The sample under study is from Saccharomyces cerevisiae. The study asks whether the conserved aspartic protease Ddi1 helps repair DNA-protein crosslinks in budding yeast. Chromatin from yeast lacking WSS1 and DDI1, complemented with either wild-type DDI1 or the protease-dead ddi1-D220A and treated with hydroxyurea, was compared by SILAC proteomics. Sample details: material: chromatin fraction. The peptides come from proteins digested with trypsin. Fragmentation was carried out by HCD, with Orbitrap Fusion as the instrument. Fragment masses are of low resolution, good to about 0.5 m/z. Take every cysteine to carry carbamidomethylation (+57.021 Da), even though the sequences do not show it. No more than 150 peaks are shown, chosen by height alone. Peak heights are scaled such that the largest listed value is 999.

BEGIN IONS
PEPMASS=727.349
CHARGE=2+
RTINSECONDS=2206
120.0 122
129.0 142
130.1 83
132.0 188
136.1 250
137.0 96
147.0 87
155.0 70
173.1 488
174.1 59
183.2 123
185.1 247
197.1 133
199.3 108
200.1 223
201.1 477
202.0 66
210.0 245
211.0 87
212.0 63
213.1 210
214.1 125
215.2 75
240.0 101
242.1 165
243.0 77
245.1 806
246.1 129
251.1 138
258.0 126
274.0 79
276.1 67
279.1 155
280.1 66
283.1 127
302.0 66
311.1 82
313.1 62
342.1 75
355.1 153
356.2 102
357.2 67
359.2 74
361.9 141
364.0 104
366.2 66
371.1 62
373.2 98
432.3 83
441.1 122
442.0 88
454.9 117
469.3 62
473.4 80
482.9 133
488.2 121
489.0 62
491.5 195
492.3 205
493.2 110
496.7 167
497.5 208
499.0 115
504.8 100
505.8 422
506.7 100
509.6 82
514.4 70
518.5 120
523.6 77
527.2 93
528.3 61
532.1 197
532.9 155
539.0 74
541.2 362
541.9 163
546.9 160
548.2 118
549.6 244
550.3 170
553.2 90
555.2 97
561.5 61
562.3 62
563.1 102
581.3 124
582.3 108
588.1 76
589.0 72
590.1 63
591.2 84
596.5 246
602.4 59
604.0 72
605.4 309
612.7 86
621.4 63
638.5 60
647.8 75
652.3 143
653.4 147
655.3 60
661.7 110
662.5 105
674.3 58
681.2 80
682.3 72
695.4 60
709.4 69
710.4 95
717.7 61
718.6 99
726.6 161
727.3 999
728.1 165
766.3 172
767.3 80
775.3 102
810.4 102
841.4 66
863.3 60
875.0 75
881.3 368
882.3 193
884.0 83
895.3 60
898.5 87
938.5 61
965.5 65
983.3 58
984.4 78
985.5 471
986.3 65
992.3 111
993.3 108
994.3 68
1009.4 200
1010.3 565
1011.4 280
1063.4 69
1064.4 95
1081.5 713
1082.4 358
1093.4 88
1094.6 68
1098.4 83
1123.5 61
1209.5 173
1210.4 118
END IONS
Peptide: TVNEHANDEAQLL
Confidence: good
Lower-ranked matches: TVNHEANDEAQLL (speculative)
Monoisotopic mass: 1452.6845 Da
Explained intensity: 31%
Termini: one end was not made by the enzyme
Order not fixed by the main ion series: T1-V2, N3-H5, A6-N7, E9-A10
Fragment matches, assuming the first: y1 at 132.0; a2 at 173.1; b2 at 201.1; y2 at 245.1; y3-H2O at 355.1; y3 at 373.2; y9²⁺ or b9²⁺ at 505.8; b10²⁺ at 541.2; a5 at 553.2; b5-H2O at 563.1; b5 at 581.3; b11²⁺ at 605.4; b7 at 766.3; b7+i at 767.3; b8-H2O at 863.3; b8 at 881.3; b8+i at 882.3; b9-H2O at 992.3; y9 or b9 at 1010.3; b10-H2O at 1063.4; b10-NH3 at 1064.4; b10 at 1081.5; b10+i at 1082.4; b11 at 1209.5; b11+i at 1210.4